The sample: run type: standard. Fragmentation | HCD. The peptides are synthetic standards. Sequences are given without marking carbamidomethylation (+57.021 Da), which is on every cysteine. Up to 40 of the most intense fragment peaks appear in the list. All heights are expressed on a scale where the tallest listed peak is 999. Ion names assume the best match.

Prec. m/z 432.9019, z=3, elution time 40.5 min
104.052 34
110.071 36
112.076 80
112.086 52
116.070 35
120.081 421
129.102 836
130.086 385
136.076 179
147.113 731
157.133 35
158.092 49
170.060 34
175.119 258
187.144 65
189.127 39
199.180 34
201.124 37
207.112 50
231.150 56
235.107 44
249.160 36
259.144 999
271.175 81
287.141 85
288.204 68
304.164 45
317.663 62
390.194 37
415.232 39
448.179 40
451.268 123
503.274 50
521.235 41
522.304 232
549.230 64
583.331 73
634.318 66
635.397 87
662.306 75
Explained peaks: 175.119 = y1 +R; 288.204 = y2 +L; 451.268 = y3 +Y; 522.304 = y4 +A; 635.397 = y5 +L; 583.331 = y9^2+; 448.179 = b3 +MCR; 549.230 = b4 +T; 662.306 = b5 +L; 158.092 = y1-NH3; 271.175 = y2-NH3; 521.235 = a4; 634.318 = a5; 104.052 = immonium M; 112.086 = immonium R-NH3; 136.076 = immonium Y
Best candidate: MCRTLLAYLR
Conf.: 99%
Chemical formula: C56H97N17O14S2
Monoisotopic mass: 1295.6842 Da
Precursor error: -0.3 ppm
Share of listed intensity explained: 26%
Neutral mass: 1295.684 Da